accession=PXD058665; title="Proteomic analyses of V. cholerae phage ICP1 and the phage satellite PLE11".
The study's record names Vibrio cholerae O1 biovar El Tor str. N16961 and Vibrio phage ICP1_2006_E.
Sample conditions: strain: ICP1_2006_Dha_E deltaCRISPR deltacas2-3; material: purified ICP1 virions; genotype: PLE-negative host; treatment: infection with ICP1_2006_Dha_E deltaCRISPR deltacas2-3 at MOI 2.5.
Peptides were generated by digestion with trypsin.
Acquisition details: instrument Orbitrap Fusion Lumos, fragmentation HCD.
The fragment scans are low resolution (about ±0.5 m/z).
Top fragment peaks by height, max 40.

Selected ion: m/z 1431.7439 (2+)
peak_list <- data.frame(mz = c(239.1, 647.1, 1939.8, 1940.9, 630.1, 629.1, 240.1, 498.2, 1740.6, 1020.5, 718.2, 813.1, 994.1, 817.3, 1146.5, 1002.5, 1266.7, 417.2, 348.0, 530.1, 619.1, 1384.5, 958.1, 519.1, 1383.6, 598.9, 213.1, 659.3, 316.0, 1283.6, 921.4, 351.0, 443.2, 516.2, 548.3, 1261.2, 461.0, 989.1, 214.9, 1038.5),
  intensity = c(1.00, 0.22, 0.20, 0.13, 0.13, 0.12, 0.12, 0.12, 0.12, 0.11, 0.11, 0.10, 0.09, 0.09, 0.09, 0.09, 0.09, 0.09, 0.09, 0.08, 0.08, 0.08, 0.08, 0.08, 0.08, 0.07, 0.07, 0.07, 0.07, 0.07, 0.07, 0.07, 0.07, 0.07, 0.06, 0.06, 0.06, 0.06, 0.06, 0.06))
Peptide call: LSMESVLVTVTATM[+15.9949]THGSALVAAGTEAAK (probable); or LSM[+15.9949]ESVLVTVTATMTHGSALVAAGTEAAK (unlikely)
Modifications: oxidation on M14 | Monoisotopic mass: 2861.4514 Da | Precursor mass error: +7.6 ppm | Explained intensity: 30% | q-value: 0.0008 | From protein: Uncharacterized protein ORF123 (ORF123, F1D1E6) | Measured neutral mass: 2861.473 Da | Residues the ladder does not order: L1-E4, V6-V8, T9-M14, T15-L20, A22-G24, T25-K29
Ions assigned, taking the likeliest candidate:
443.2: b4-H2O
461.0: b4
519.1: y5
530.1: b5-H2O
548.3: b5
619.1: a6
629.1: b6-H2O
630.1: y7-NH3 or b6-NH3
647.1: b6 or y7
718.2: y8
817.3: y9
1002.5: y21(2+)
1383.6: y15
1384.5: y15 isotope